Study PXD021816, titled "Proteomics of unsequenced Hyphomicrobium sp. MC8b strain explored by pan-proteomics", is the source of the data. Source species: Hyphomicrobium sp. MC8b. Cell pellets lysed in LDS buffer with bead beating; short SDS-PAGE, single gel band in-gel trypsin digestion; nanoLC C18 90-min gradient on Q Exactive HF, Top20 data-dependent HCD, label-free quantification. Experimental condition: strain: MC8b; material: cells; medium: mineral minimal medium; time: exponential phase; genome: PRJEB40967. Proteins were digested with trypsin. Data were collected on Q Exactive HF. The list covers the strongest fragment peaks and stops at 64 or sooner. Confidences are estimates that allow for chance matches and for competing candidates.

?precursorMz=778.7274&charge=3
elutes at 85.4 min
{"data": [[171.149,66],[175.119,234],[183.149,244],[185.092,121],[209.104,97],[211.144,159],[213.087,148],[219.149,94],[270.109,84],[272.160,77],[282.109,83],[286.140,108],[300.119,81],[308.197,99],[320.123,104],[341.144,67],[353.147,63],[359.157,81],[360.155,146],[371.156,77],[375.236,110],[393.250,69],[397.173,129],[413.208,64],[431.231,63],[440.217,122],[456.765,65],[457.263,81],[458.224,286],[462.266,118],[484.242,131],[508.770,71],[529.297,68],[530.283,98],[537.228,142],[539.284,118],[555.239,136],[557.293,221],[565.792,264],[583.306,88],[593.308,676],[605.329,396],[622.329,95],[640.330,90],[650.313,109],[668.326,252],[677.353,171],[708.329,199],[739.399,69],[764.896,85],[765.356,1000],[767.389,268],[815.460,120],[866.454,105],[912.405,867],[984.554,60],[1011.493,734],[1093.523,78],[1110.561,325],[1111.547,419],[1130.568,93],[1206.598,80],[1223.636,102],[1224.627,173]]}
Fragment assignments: {"175.119": "y(1)", "185.092": "PS internal", "213.087": "PD internal", "272.160": "TAV internal", "282.109": "SPD-H2O internal", "286.140": "b(3)", "300.119": "SPD internal", "320.123": "FGD internal", "359.157": "GETA internal", "371.156": "PDSA internal", "375.236": "y(3)", "397.173": "PSPD internal", "440.217": "b(5)-H2O", "458.224": "b(5)", "462.266": "y(4)", "484.242": "PDSAL internal", "529.297": "a(6)", "539.284": "b(6)-H2O", "555.239": "PSPDSA internal", "557.293": "b(6)", "583.306": "PDSALV internal", "593.308": "y(5)", "708.329": "y(6)", "765.356": "y(7)", "1011.493": "y(9)", "1093.523": "b(12)-H2O", "1110.561": "y(10)", "1206.598": "b(13)-H2O", "1223.636": "y(11)"}
Candidate sequences: {"VGETAVPSPDSALVVFGDMSSLR": "almost certain"}
Monoisotopic mass: 2333.1573 Da
Share of listed intensity explained: 52%
Measured neutral mass: 2333.160 Da
Order not shown by the fragments: V1-E3, T4-A5, P7-A12, V15-F16, S21-L22